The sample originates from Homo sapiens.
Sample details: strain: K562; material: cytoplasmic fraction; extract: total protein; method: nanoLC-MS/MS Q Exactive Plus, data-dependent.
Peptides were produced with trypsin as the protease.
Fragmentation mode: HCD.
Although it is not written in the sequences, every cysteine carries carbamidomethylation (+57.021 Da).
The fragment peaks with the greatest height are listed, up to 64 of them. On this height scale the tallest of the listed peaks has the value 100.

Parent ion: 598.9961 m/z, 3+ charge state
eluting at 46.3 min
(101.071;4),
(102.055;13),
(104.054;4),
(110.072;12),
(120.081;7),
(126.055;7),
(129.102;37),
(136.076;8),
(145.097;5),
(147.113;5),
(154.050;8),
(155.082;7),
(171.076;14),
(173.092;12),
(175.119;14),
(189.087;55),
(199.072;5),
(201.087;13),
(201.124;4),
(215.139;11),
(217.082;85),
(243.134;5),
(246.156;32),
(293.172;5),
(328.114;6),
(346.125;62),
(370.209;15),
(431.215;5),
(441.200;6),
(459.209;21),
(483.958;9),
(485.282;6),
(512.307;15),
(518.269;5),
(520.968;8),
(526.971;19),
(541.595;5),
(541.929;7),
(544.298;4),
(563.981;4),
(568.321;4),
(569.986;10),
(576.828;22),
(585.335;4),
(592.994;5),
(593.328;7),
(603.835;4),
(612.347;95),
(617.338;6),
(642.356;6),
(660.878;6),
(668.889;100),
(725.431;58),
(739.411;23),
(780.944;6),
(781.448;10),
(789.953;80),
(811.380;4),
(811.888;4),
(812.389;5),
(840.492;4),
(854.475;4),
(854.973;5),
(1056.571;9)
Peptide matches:
* SEELLAERKPGPLEAR (prob. 99%)
Molecular formula: C77H131N23O26
Calculated mass: 1793.9636 Da
Precursor mass error: +1.6 ppm
Explained intensity: 83%
Cleavages seen: 12 of 15
From protein: Phostensin (PPP1R18, Q6NYC8)
Protein positions: 105-120
Interpreted peaks:
175.12 → y1 +R
246.16 → y2 +A
585.34 → y5 +PLE
293.17 → y5++
642.36 → y6 +G
739.41 → y7 +P
370.21 → y7++
512.31 → y9++ +RK
576.83 → y10++ +E
612.35 → y11++ +A
668.89 → y12++ +L
725.43 → y13++ +L
483.96 → y13+++
789.95 → y14++ +E
526.97 → y14+++
854.48 → y15++ +E
569.99 → y15+++
217.08 → b2 +SE
346.13 → b3 +E
459.21 → b4 +L
1056.57 → b9
568.32 → y10-NH3++
603.84 → y11-NH3++
780.94 → y14-H2O++
199.07 → b2-H2O
328.11 → b3-H2O
441.20 → b4-H2O
189.09 → a2
431.22 → a4
592.99 → precursor-H2O+++
155.08 → int PG
173.09 → int AE-CO
201.09 → int AE
215.14 → int EL-CO
243.13 → int EL
485.28 → int AERK
102.06 → immonium E
593.33 → precursor-H2O+++ iso1
781.45 → y14-H2O++ iso1
854.97 → y15++ iso1